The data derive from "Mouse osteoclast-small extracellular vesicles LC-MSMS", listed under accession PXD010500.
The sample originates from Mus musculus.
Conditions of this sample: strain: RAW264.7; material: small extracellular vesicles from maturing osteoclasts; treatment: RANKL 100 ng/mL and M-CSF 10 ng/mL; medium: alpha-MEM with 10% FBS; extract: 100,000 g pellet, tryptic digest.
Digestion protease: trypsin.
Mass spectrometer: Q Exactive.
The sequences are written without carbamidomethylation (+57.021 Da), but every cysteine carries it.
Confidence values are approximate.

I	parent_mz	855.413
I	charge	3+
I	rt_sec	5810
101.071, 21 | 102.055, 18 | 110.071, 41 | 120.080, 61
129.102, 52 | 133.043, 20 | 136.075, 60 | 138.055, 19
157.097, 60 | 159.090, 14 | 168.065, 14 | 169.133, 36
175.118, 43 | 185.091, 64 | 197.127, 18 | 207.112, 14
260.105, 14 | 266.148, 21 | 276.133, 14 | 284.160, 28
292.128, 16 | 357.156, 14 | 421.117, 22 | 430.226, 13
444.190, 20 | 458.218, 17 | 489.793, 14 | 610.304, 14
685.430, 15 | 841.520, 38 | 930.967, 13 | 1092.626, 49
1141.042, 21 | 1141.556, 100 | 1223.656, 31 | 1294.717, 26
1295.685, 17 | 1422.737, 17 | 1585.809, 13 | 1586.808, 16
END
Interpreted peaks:
y1 +R	175.118
y6	685.430
y8 +GV	841.520
y9 2+ +H	489.793
y11 +GG	1092.626
y12 +M	1223.656
y13 +A	1294.717
y14 +Q	1422.737
y15 +Y	1585.809
y17 2+ +FQ	930.967
y20 2+ +CME	1141.042
b2 +SP	185.091
b3 +V	284.160
b4 +C	444.190
b3-H2O	266.148
a2	157.097
internal PV-CO	169.133
internal PV	197.127
internal VC	260.105
internal FQ	276.133
internal QY	292.128
internal PVC	357.156
internal CME	421.117
imm(Q)	101.071
imm(E)	102.055
imm(H)	110.071
imm(F)	120.080
imm(C(cam))	133.043
imm(Y)	136.075
y15 13C	1586.808
Proposed peptide: SPVCMEFQYQAMGGHGVALQVVR - confident
PTMs: only the fixed ones
Calculated monoisotopic mass: 2563.2134 Da
Bonds covered: 13 of 22
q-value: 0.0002
Protein's organism: Mus musculus
Measured neutral mass: 2563.217 Da
Residues whose order the peaks leave open: S1-P2, M5-E6, F7-Q8, G16-V17, A18-V22